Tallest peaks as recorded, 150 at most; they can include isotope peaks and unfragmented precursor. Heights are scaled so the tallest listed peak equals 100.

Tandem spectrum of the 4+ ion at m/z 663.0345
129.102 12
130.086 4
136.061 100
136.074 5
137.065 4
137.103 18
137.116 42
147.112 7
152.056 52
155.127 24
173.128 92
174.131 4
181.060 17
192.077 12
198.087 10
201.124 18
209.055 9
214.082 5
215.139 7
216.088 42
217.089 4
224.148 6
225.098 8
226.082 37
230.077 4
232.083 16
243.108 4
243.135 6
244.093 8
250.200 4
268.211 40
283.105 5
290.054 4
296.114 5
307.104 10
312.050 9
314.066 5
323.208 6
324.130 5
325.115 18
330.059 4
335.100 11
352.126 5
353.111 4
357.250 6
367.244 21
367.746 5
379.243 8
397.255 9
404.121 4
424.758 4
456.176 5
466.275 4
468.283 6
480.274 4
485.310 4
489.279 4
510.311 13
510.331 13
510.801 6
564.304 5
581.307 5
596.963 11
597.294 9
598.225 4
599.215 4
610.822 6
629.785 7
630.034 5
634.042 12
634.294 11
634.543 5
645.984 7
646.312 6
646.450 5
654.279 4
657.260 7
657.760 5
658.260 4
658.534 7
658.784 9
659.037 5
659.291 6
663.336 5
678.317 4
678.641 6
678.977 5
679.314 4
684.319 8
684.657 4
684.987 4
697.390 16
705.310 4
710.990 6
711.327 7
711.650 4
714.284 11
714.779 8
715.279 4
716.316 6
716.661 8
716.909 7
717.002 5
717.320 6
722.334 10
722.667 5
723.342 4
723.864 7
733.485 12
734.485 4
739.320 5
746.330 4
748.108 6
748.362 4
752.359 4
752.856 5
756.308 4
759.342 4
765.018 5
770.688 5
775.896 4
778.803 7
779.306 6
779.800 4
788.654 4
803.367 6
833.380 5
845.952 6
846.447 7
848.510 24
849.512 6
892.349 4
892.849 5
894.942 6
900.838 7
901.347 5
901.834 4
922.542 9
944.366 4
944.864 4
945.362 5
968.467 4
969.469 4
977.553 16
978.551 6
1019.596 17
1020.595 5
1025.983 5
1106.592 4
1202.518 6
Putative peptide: QNGSNDSDR[Label:13C(6)15N(4)]YS[Phospho]DNEEDSK[Label:13C(6)15N(2)]IELK[Label:13C(6)15N(2)]
Reliability: weak, 40%
Other contenders: QNGSNDS[Phospho]DR[Label:13C(6)15N(4)]YSDNEEDSK[Label:13C(6)15N(2)]IELK[Label:13C(6)15N(2)] (very weak, 30%); QNGS[Phospho]NDSDR[Label:13C(6)15N(4)]YSDNEEDSK[Label:13C(6)15N(2)]IELK[Label:13C(6)15N(2)] (very weak, 25%)
Species: Homo sapiens; Observed mass: 2648.109 Da
Matched peaks (first sequence): [(155.127, "y1 +K[Label:13C(6)15N(2)]"), (268.211, "y2 +L"), (397.255, "y3 +E"), (510.331, "y4 +I"), (646.450, "y5 +K[Label:13C(6)15N(2)]"), (733.485, "y6 +S"), (367.244, "y6 2+"), (848.510, "y7 +D"), (424.758, "y7 2+"), (977.553, "y8 +E"), (489.279, "y8 2+"), (1106.592, "y9 +E"), (610.822, "y10 2+ +N"), (833.380, "y13 2+ +YS[Phospho]D"), (678.641, "y16 3+ +SDR[Label:13C(6)15N(4)]"), (243.108, "b2 +QN"), (137.116, "y1-H2O"), (250.200, "y2-H2O"), (379.243, "y3-H2O"), (480.274, "y8-H2O 2+"), (968.467, "y16-H3PO4 2+"), (1025.983, "y17-H3PO4 2+"), (225.098, "b2-H2O"), (226.082, "b2-NH3"), (283.105, "b3-NH3"), (598.225, "b6-H2O"), (599.215, "b6-NH3"), (658.534, "p-H2O 4+"), (658.784, "p-NH3 4+"), (466.275, "int(SK[Label:13C(6)15N(2)]IE)"), (136.074, "immonium Y"), (367.746, "y6 2+ iso1"), (659.037, "p-NH3 4+ iso1"), (659.291, "p-NH3 4+ iso2"), (678.977, "y16 3+ iso1"), (679.314, "y16 3+ iso2"), (734.485, "y6 iso1"), (849.512, "y7 iso1"), (978.551, "y8 iso1")]

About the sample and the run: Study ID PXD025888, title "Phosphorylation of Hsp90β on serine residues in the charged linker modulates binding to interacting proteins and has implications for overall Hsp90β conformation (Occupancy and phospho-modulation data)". organism=Homo sapiens. Instrument = Orbitrap Fusion.